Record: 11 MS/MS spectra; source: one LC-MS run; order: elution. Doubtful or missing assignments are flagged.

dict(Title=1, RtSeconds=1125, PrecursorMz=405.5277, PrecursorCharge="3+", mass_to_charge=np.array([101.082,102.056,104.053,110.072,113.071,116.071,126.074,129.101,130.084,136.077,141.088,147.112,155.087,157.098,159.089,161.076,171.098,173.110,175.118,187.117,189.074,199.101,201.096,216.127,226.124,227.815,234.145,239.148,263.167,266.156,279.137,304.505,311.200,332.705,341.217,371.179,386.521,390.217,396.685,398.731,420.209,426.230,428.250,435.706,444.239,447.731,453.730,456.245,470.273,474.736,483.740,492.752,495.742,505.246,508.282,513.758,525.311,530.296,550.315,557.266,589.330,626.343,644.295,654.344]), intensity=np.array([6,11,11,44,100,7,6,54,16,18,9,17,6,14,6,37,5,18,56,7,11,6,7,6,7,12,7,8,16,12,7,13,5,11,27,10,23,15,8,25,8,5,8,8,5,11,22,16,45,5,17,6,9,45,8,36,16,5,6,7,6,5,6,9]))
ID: GMDDDRPPRR
Estimated probability: 95%
Also possible: none
Identified fragments: imm. M = 104.053 | a2 = 161.076 | y1 = 175.118 | y4^2 = 263.167 | y5-NH3^2 = 332.705 | y5^2 = 341.217 | y9^3 = 386.521 | y6-NH3^2 = 390.217 | y6^2 = 398.731 | y7-NH3^2 = 447.731 | y7^2 = 456.245 | y8-NH3^2 = 505.246 | y8^2 = 513.758

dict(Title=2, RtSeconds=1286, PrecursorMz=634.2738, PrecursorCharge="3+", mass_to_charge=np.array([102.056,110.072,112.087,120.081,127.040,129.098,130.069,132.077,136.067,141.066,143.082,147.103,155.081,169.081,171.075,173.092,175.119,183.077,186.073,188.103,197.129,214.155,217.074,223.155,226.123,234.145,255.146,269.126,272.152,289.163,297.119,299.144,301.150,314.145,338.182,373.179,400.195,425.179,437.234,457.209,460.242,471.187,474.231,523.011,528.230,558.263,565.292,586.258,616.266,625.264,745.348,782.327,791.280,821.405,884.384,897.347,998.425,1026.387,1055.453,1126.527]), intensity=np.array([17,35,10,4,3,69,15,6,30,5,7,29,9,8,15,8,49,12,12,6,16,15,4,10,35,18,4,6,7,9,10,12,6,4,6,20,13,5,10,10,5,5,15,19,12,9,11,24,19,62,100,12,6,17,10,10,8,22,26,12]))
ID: not identified

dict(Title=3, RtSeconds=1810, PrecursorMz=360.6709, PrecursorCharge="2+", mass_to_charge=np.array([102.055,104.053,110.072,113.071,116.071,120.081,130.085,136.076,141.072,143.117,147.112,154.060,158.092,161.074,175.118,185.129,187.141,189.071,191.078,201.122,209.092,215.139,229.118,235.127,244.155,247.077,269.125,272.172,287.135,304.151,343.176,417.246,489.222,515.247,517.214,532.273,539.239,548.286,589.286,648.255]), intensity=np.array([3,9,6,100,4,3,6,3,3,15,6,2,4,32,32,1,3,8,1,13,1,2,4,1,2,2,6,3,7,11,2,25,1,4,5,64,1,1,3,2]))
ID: no reliable match

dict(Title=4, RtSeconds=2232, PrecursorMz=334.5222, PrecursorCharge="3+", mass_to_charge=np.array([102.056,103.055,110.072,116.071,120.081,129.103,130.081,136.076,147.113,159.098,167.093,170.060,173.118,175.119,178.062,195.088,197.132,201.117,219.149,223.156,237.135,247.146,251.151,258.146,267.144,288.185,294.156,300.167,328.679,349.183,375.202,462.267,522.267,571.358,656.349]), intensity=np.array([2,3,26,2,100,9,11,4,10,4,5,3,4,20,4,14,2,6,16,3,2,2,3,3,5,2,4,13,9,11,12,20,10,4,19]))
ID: VFVGHLSSR
Estimated probability: 95%
Also possible: none
Identified fragments: imm. H = 110.072 | imm. F = 120.081 | internal-GH-CO = 167.093 | y1 = 175.119 | internal-GH = 195.088 | a2 = 219.149 | internal-HL-CO = 223.156 | b2 = 247.146 | internal-HL = 251.151 | internal-VGH = 294.156 | y5^2 = 300.167 | y6^2 = 328.679 | y3 = 349.183 | y4 = 462.267 | y6 = 656.349

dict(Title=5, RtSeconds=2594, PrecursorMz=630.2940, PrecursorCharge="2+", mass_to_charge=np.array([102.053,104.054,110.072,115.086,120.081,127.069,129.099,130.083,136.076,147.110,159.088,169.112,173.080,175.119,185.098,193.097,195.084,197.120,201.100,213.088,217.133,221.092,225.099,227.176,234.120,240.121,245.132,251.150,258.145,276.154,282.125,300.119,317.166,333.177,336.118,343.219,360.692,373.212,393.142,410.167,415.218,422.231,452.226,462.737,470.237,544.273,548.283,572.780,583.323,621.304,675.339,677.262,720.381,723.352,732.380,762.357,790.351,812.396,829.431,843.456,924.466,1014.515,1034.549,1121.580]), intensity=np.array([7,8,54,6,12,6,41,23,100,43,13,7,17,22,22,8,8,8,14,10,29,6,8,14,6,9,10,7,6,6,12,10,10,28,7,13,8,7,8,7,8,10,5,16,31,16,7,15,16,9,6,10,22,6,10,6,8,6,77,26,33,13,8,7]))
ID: unknown

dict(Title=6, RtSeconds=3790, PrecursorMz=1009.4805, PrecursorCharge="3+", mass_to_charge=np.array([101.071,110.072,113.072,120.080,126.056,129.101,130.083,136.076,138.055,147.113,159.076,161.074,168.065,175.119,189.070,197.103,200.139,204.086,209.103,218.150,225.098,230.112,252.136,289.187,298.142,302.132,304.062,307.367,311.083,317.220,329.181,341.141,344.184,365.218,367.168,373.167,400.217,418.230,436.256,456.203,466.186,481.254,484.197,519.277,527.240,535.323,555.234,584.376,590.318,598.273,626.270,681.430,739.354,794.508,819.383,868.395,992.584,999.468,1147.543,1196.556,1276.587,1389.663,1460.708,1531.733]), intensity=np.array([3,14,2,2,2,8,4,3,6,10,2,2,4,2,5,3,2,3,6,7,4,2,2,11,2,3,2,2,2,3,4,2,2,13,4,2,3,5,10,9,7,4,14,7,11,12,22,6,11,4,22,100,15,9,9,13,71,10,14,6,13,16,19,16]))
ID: unassigned

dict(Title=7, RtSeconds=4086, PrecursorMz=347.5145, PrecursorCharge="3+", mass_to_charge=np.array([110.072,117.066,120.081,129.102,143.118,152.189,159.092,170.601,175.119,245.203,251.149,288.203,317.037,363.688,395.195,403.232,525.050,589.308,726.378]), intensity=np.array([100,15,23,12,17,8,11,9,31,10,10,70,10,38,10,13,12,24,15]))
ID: GSGIHWDLR
Estimated probability: 90%
Also possible: none
Identified fragments: imm. H = 110.072 | a2 = 117.066 | imm. W = 159.092 | y1 = 175.119 | internal-IH = 251.149 | y2 = 288.203 | y5^2 = 363.688 | y3 = 403.232 | y4 = 589.308 | y5 = 726.378

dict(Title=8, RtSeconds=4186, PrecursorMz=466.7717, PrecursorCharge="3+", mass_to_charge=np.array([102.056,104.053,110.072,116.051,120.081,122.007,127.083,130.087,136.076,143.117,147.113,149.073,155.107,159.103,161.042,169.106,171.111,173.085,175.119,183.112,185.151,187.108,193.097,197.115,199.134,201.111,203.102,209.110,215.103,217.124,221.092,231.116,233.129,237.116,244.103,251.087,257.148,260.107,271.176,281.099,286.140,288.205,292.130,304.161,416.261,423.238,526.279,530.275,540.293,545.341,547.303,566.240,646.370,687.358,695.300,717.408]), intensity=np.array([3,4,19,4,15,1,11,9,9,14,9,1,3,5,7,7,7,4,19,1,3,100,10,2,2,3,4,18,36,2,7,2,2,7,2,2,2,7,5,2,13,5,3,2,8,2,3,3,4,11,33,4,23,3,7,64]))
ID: unassigned
Some peaks fit a peptide that may have been co-isolated: DVAVMQLR (2+), giving y1 = 175.119 | b2 = 215.103 | b3 = 286.140 | y2 = 288.205 | y3 = 416.261 | y4 = 547.303 | y5 = 646.370 | y6 = 717.408

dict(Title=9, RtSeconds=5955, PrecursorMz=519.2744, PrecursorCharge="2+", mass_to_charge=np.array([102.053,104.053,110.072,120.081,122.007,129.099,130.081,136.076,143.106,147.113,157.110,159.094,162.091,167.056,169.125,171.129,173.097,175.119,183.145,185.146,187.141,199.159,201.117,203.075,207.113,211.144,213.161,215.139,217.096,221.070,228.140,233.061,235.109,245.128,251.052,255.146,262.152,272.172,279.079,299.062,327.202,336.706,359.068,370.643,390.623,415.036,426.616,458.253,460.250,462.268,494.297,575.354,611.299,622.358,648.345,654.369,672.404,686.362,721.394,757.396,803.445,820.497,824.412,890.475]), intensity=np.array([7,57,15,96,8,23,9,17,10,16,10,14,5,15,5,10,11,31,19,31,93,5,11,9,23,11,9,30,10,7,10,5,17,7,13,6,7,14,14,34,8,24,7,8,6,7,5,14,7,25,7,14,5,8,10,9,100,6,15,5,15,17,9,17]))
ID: AYVKWENK
Estimated probability: 25%
Also possible: FPSYSALPR (10%); something else (65%)
Identified fragments (top candidate): imm. Y = 136.076 | y1 = 147.113 | imm. W = 159.094 | a2 = 207.113 | b2-H2O = 217.096 | b2 = 235.109 | b4 = 462.268 | b5 = 648.345 | y5-H2O = 686.362 | y6 = 803.445

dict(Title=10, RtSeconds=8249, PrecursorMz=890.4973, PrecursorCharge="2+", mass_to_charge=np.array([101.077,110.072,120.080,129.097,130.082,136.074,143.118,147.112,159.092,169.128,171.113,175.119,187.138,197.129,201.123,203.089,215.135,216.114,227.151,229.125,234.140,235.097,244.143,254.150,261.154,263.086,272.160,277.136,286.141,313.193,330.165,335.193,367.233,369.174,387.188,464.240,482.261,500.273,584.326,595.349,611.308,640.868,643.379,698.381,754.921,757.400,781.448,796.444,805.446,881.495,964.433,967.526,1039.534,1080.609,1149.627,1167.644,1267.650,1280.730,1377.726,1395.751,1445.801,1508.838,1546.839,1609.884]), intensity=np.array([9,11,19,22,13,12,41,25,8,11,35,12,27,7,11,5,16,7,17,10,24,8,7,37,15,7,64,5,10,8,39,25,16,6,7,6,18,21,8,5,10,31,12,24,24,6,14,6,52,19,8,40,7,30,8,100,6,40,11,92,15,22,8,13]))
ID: unassigned

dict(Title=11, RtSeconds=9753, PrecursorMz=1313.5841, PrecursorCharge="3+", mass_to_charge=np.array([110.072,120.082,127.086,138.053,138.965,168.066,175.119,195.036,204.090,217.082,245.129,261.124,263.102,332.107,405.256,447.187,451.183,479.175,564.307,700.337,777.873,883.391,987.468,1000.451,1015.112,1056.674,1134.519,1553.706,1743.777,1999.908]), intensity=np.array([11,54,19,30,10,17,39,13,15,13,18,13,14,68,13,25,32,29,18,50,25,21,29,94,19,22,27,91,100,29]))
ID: no confident match

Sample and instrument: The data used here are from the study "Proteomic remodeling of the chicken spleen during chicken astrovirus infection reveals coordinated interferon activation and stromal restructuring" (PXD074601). The sample originates from Gallus gallus. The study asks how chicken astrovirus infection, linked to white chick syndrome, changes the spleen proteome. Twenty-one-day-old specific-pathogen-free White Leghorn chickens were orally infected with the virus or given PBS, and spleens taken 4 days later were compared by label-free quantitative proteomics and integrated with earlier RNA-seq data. Spleen homogenized in SDS buffer, FASP digestion with trypsin/LysC after TCEP reduction and MMTS alkylation; nanoAcquity UPLC RP-18 160 min gradient, Q Exactive, data-dependent top-12 MS/MS, label-free quantification. Conditions of this sample: strain: specific-pathogen-free White Leghorn; material: spleen; time: 4 days post-infection. Proteolysis was carried out with trypsin. The instrument was Q Exactive.